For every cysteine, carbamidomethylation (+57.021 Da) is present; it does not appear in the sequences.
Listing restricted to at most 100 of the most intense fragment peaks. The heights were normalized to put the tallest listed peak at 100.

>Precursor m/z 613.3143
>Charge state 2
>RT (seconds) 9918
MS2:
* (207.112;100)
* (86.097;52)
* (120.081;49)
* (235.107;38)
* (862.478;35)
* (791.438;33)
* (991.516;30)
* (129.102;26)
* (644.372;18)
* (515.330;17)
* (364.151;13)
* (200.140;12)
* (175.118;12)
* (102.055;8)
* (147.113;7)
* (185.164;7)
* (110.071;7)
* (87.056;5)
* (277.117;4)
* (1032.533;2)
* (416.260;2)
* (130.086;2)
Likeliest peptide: SFEAFEVQLR, high, 99%
Modified residues: none; Mass error: +0.1 ppm; Explained intensity: 86%; From protein: Dyp-type peroxidase family protein (PP_3248, Q88HV5); Taxon: Pseudomonas putida; Neutral mass: 1224.614 Da
Peak labels: 86.10 -> imm(L/I), 102.06 -> imm(E), 120.08 -> imm(F), 175.12 -> y1, 207.11 -> a2, 235.11 -> b2, 277.12 -> FE internal, 364.15 -> b3, 416.26 -> y3, 515.33 -> y4, 644.37 -> y5, 791.44 -> y6, 862.48 -> y7, 991.52 -> y8

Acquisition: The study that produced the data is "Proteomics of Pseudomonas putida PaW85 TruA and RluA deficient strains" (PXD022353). Species of origin: Pseudomonas putida KT2440. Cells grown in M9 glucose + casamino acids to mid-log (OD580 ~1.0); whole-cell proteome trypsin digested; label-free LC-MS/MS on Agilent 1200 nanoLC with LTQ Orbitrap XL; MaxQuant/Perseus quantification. The peptides result from digestion with trypsin. Which instrument? LTQ Orbitrap XL.